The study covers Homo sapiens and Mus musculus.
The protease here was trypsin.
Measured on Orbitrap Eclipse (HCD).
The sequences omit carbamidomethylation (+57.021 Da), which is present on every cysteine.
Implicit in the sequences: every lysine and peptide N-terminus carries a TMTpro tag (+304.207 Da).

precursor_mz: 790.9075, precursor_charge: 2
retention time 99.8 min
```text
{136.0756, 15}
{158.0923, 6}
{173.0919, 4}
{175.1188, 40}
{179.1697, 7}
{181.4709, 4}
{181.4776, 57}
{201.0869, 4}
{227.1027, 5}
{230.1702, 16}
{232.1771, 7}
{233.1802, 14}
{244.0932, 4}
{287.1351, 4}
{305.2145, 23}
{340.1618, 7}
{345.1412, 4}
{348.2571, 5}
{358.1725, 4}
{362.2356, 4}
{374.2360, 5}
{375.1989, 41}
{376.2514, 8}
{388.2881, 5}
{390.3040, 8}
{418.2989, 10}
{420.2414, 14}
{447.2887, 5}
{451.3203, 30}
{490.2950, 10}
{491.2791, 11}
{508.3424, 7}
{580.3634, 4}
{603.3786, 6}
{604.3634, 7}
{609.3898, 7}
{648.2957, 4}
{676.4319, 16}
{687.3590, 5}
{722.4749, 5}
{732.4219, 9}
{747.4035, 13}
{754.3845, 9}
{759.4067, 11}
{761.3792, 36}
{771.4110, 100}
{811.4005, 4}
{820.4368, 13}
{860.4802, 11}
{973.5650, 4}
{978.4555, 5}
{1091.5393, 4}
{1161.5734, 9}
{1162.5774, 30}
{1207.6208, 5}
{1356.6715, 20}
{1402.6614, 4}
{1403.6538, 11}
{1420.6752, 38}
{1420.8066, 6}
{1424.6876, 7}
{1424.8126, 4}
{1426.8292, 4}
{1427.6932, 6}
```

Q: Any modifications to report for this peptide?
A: Modifications to report: none.

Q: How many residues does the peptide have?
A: Residue count: 12.

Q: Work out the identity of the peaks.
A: 175.12 = y1+; 375.20 = y3+; 648.30 = y6+; 761.38 = y7+; 1161.57 = y11+; 420.24 = b1+; 491.28 = b2+; 604.36 = b3+; 820.44 = b5+; 158.09 = y1-NH3+; 287.14 = y2-NH3+; 358.17 = y3-NH3+; 244.09 = internal-GDA; 345.14 = internal-TGDA; 305.21 = tag ion

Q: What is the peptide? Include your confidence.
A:
1. DALTDLTGDAER: confident

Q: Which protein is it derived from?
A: Diacylglycerol lipase-alpha (DAGLA, Q9Y4D2, Homo sapiens), residues 405 to 416 (other genes whose proteins hold it: 1).

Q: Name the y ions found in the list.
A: y1, y3, y6, y7 and y11.